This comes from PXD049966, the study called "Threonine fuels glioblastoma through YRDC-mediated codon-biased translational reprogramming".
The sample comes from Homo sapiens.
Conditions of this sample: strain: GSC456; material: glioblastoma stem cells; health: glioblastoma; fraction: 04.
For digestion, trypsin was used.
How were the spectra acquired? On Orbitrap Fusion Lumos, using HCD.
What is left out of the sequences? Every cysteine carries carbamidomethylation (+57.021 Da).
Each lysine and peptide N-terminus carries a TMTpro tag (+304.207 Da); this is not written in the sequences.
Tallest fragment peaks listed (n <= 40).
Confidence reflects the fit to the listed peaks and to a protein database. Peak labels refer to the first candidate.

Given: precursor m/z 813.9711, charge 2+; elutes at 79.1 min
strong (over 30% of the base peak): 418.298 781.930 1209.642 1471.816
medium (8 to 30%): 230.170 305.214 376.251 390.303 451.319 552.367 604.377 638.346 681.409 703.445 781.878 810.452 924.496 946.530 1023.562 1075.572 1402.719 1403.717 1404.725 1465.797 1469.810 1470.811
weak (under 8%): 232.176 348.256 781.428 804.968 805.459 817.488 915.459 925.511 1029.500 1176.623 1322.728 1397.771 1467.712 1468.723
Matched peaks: {"305.214": "tag ion", "390.303": "a(1)", "418.298": "b(1)", "451.319": "y(1)", "552.367": "y(2)", "604.377": "b(2)", "681.409": "y(3)", "703.445": "b(3)", "804.968": "prec-H2O++", "805.459": "prec-NH3++", "810.452": "y(4)", "817.488": "b(4)", "924.496": "y(5)", "946.530": "b(5)", "1023.562": "y(6)", "1075.572": "b(6)", "1176.623": "b(7)", "1209.642": "y(7)"}
Peptide call: IWVNEETK
Confidence: 99%
Theoretical neutral mass: 1625.9274 Da | Precursor mass error: +0.2 ppm | Share of listed intensity explained: 43% | Cleavages seen: 7 of 7 | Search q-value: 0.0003 | Source protein: Dipeptidyl peptidase 9 (DPP9, Q86TI2) | Protein positions: 504-511 | Observed mass: 1625.928 Da